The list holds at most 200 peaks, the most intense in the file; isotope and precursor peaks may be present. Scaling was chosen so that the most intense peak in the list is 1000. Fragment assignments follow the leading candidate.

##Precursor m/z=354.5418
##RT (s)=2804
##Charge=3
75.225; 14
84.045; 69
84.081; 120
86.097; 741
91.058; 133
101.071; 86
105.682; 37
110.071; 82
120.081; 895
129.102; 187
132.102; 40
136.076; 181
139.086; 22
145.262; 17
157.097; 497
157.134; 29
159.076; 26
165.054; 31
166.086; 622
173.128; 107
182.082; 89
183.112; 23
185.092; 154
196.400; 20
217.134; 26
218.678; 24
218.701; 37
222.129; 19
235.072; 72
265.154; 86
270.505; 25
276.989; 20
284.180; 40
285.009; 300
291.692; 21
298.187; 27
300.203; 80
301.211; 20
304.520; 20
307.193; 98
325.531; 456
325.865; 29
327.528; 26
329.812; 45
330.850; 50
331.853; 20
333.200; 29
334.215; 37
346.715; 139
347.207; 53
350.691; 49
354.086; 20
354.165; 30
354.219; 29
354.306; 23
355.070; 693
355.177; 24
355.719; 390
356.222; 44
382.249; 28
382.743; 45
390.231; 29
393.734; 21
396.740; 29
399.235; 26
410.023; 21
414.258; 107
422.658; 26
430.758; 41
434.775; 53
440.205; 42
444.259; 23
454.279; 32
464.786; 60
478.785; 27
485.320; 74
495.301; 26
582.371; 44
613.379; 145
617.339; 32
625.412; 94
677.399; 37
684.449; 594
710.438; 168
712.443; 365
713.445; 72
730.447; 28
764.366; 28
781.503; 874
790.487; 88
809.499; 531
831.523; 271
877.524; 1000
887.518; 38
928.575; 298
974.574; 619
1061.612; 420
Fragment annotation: y(1) (166.086) | y(2) (265.154) | y(5) (677.399) | y(6) (790.487) | y(7) (877.524) | y(8) (974.574) | y(8)^3 (325.531) | b(2) (185.092) | b(7)^2 (399.235) | y(7)-NH3^2 (430.758) | y(8)-H2O^2 (478.785) | b(7)-H2O^2 (390.231) | a(2) (157.097) | precursor (1061.612) | internal PSLR (454.279) | internal SLRK (485.320) | internal PSLRK (582.371) | Imm-Q-NH3 (84.045) | Imm-K-NH3 (84.081) | Imm-L/I (86.097) | Imm-Q (101.071) | Imm-F (120.081) | y(8)^3+i (325.865)
First choice: SPSLRKQVF - 99%
Chemical formula: C48H80N14O13
Precursor error: +0.6 ppm
Share of listed intensity explained: 45%
Measured neutral mass: 1060.604 Da
Residues the ladder does not order: R5-Q7

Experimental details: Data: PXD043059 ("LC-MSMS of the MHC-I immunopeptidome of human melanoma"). The biological material was derived from Homo sapiens. Experimental condition: extract: MHC class I immunoprecipitated peptides. No digest: the peptides were measured without adding a protease. Mass spectrometer: orbitrap.